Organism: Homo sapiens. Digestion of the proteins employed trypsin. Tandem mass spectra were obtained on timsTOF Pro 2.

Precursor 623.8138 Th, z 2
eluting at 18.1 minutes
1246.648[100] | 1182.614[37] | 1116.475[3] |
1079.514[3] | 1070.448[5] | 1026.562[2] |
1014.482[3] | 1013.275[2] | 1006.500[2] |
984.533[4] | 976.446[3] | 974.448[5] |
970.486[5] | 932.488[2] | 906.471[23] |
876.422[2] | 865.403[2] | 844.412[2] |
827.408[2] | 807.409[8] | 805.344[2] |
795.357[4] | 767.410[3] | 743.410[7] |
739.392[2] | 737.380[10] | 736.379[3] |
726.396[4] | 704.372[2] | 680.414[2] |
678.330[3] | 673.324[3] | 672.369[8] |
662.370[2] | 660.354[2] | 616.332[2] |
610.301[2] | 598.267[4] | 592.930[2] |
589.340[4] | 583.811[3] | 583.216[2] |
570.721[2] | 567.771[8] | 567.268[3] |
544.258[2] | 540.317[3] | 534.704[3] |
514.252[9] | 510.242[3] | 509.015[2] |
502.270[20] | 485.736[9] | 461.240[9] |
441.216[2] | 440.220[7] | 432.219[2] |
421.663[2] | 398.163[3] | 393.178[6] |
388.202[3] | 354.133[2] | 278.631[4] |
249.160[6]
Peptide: LYYAM(+15.99)KGAGTR (prob. 90%)
PTMs: oxidation on M5 | Chemical formula: C55H87N15O16S | Calculated mass: 1245.6176 Da | Mass error: -3.6 ppm | Intensity explained: 21% | Bond coverage: 6 of 10 | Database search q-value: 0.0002 | Precursor neutral mass: 1245.613 Da
Annotation:
- a2, 249.160
- b3, 440.220
- y5, 461.240
- y9^2, 485.736
- y10^2, 567.268
- y6, 589.340
- y7, 736.379
- y8-CH4SO, 743.410
- y8, 807.409
- y9-CH4SO, 906.471
- y9, 970.486